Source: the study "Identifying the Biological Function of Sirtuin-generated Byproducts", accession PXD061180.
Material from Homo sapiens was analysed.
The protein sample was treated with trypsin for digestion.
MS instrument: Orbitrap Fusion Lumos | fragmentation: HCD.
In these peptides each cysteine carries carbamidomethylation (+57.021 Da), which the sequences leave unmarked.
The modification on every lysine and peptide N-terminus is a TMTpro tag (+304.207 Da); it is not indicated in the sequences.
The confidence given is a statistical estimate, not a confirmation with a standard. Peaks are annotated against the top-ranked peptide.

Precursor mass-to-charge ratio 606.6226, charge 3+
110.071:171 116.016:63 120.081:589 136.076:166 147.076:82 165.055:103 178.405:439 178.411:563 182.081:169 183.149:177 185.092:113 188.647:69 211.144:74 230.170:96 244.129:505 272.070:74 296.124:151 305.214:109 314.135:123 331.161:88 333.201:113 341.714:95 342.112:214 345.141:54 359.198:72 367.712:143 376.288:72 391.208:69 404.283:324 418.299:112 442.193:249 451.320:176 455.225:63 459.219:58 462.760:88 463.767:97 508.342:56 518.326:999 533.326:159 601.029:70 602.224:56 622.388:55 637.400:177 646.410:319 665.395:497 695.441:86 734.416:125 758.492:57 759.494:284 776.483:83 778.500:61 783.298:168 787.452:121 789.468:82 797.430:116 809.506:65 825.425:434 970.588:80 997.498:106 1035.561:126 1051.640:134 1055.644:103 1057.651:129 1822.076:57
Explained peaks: immonium F 120.081; immonium Y 136.076; y1 182.081; internal PSE-H2O 296.124; cleaved tag 305.214; internal PSE 314.135; y2 342.112; internal SEQ 345.141; a1 376.288; b1 404.283; internal PSEQ 442.193; b2 518.326; internal PSEQC 602.224; a3 637.400; b3 665.395; y6 783.298; a4 797.430; b4 825.425; b6 1035.561
Interpretation: VNFCPLPSEQCY
Confidence: 99%
Modified residues: only the fixed ones; Formula: C74[13C]7H121N17[15N]2O24S2; Error: +0.6 ppm; Share of listed intensity explained: 45%; Backbone bonds with an ion: 7 of 11; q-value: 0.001; Source protein: Thyroid receptor-interacting protein 6 (TRIP6, Q15654); Neutral mass: 1816.846 Da; Specificity: one end was not made by the enzyme